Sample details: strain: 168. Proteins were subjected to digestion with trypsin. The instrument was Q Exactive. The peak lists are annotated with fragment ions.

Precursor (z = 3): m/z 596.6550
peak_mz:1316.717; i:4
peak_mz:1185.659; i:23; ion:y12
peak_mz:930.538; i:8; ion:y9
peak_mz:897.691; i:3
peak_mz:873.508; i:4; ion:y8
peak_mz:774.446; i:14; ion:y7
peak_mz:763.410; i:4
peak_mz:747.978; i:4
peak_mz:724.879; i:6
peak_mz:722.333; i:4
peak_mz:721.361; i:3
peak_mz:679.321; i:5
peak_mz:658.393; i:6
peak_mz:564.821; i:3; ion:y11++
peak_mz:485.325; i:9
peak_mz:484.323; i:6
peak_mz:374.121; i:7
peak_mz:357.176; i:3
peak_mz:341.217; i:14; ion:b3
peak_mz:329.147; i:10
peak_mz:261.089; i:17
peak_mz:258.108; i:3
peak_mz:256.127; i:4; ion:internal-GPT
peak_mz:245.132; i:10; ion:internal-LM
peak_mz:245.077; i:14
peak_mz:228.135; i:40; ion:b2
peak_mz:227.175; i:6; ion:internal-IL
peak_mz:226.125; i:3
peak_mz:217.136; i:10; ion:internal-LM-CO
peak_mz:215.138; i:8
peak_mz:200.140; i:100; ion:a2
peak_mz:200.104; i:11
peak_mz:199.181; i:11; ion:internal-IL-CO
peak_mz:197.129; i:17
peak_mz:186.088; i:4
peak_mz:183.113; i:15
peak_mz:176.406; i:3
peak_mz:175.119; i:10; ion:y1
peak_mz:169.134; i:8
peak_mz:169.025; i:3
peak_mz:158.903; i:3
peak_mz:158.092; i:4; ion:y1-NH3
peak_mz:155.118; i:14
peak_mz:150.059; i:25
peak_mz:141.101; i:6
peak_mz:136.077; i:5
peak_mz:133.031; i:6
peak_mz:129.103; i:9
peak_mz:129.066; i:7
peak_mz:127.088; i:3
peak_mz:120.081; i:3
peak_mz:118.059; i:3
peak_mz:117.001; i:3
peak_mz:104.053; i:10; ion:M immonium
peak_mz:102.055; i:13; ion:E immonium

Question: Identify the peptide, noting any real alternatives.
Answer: NILMMGPTGVGKTEIAR
Confidence: firm